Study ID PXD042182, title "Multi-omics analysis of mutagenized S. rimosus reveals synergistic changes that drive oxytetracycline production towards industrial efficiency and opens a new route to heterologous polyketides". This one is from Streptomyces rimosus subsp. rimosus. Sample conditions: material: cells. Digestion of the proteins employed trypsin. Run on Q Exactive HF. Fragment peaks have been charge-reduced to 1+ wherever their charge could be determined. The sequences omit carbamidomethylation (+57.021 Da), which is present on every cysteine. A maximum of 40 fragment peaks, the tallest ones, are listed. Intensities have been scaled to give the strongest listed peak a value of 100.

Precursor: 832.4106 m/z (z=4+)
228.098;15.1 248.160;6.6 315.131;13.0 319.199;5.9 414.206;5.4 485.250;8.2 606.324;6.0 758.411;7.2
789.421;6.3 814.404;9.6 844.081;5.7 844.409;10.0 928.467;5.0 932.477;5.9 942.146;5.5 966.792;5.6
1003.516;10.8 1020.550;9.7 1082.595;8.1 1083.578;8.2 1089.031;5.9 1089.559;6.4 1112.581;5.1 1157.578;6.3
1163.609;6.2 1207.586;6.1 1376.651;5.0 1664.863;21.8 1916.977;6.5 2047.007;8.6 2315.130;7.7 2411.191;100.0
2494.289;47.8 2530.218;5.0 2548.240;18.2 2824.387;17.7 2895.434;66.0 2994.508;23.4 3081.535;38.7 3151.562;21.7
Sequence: SSASVAYLHPHMEAGDRPNLTLMLETWATK
Conf.: fairly high
Other contenders: none
Theoretical neutral mass: 3325.6224 Da | Precursor mass error: -2.7 ppm | From protein: Choline oxidase (codA, A0ABY3YZV9) | Residues: 184-213 | Taxon: Streptomyces rimosus
Annotated peaks:
228.098;15.1(b3-H2O) 248.160;6.6(y2) 315.131;13.0(b4-H2O) 319.199;5.9(y3) 414.206;5.4(b5-H2O) 485.250;8.2(int. AYLH) 606.324;6.0(y5) 758.411;7.2(unknown)
789.421;6.3(unknown) 814.404;9.6(unknown) 844.081;5.7(unknown) 844.409;10.0(unknown) 928.467;5.0(unknown) 932.477;5.9(unknown) 942.146;5.5(y24 3+) 966.792;5.6(unknown)
1003.516;10.8(unknown) 1020.550;9.7(unknown) 1082.595;8.1(unknown) 1083.578;8.2(unknown) 1089.031;5.9(y19 2+) 1089.559;6.4(unknown) 1112.581;5.1(unknown) 1157.578;6.3(y20 2+)
1163.609;6.2(unknown) 1207.586;6.1(unknown) 1376.651;5.0(unknown) 1664.863;21.8(unknown) 1916.977;6.5(y17) 2047.007;8.6(unknown) 2315.130;7.7(unknown) 2411.191;100.0(y21)
2494.289;47.8(unknown) 2530.218;5.0(y22-H2O) 2548.240;18.2(y22) 2824.387;17.7(y24) 2895.434;66.0(y25) 2994.508;23.4(y26) 3081.535;38.7(y27) 3151.562;21.7(unknown)